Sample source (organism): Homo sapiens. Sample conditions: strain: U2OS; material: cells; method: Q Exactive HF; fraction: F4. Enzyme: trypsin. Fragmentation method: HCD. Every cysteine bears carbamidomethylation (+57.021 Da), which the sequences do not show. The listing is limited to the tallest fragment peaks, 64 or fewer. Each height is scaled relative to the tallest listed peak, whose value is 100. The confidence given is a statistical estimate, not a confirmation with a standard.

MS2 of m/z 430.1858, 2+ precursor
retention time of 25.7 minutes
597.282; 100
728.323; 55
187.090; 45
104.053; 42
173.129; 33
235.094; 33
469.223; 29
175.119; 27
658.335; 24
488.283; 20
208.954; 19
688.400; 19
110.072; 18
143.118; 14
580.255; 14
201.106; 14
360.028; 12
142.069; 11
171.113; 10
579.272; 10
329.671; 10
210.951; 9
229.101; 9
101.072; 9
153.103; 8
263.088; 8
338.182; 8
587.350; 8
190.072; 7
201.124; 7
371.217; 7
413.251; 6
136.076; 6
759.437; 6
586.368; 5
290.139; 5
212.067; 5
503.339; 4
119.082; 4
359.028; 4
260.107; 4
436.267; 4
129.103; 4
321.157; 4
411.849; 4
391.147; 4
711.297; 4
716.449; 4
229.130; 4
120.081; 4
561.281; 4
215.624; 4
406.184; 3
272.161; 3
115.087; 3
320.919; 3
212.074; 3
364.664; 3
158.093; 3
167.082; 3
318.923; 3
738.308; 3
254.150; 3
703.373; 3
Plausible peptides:
#1 MMQMYR	99%
Modifications: none | Molecular formula: C35H58N10O9S3 | Calculated monoisotopic mass: 858.3550 Da | Bonds covered: 5 of 5 | Residues the ladder does not order: none
Annotation:
597.282; 100 "y(4)"
728.323; 55 "y(5)"
187.090; 45 "none"
104.053; 42 "Imm-M"
173.129; 33 "none"
235.094; 33 "a(2)"
469.223; 29 "y(3)"
175.119; 27 "y(1)"
658.335; 24 "none"
488.283; 20 "none"
208.954; 19 "none"
688.400; 19 "none"
110.072; 18 "none"
143.118; 14 "none"
580.255; 14 "y(4)-NH3"
201.106; 14 "none"
360.028; 12 "none"
142.069; 11 "none"
171.113; 10 "none"
579.272; 10 "y(4)-H2O"
329.671; 10 "none"
210.951; 9 "none"
229.101; 9 "none"
101.072; 9 "Imm-Q"
153.103; 8 "none"
263.088; 8 "b(2)"
338.182; 8 "y(2)"
587.350; 8 "none"
190.072; 7 "none"
201.124; 7 "none"
371.217; 7 "none"
413.251; 6 "none"
136.076; 6 "Imm-Y"
759.437; 6 "none"
586.368; 5 "none"
290.139; 5 "none"
212.067; 5 "none"
503.339; 4 "none"
119.082; 4 "none"
359.028; 4 "none"
260.107; 4 "internal MQ"
436.267; 4 "none"
129.103; 4 "none"
321.157; 4 "y(2)-NH3"
411.849; 4 "none"
391.147; 4 "b(3)"
711.297; 4 "y(5)-NH3"
716.449; 4 "none"
229.130; 4 "none"
120.081; 4 "none"
561.281; 4 "none"
215.624; 4 "none"
406.184; 3 "none"
272.161; 3 "none"
115.087; 3 "none"
320.919; 3 "none"
212.074; 3 "none"
364.664; 3 "y(5)++"
158.093; 3 "y(1)-NH3"
167.082; 3 "none"
318.923; 3 "none"
738.308; 3 "none"
254.150; 3 "none"
703.373; 3 "none"